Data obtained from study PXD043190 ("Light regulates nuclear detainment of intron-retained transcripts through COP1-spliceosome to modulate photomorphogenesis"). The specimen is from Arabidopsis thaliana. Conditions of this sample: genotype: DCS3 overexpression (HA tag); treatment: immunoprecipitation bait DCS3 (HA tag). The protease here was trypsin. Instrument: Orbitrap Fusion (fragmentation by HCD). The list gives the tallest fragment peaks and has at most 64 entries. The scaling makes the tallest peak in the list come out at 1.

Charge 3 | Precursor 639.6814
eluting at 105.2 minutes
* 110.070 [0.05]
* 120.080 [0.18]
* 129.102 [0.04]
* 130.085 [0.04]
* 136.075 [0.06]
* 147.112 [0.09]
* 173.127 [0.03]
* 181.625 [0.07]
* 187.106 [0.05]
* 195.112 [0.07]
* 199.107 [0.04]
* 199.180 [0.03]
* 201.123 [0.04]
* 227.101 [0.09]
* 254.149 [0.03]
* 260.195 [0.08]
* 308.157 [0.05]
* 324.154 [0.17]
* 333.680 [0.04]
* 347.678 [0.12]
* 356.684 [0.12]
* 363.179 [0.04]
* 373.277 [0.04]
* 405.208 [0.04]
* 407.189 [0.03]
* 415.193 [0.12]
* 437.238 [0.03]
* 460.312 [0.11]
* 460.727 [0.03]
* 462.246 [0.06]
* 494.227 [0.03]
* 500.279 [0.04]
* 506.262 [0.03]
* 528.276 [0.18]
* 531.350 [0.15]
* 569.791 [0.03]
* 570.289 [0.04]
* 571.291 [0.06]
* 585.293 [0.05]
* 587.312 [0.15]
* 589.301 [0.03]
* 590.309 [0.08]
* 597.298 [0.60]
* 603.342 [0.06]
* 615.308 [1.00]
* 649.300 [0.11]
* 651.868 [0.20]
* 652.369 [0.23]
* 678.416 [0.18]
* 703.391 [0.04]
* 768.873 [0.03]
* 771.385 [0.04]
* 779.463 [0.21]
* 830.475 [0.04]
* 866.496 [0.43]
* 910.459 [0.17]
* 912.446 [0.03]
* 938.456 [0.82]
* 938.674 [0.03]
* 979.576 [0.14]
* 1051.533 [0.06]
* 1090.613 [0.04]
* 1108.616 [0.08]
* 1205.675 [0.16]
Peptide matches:
  REEISPPEISTFASLLK (0.99)
Chemical formula: C86H141N21O28
Mass error: -1.6 ppm
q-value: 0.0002
Precursor neutral mass: 1916.022 Da
Explained peaks:
615.308	b5
938.456	b8
597.298	b5-H2O
866.496	y8
652.369	y12++ 13C
779.463	y7
651.868	y12++
528.276	b4
678.416	y6
120.080	immonium F
324.154	PPE internal
910.459	a8
1205.675	y11
531.350	y5
587.312	a5
979.576	y9
347.678	b6-H2O++
415.193	b3
356.684	b6++
460.312	y4
227.101	PE internal
147.112	y1
1108.616	y10
260.195	y2
195.112	PP internal
1051.533	b9
603.342	y11++
308.157	b5++
129.102	y1-H2O
405.208	b7++
500.279	a4
201.123	IS internal
373.277	y3
570.289	b10++ 13C
1090.613	y10-H2O
130.085	y1-NH3
199.107	PE-CO internal
173.127	IS-CO internal
437.238	PPEI internal
569.791	b10++
460.727	b8-H2O++
407.189	STFA internal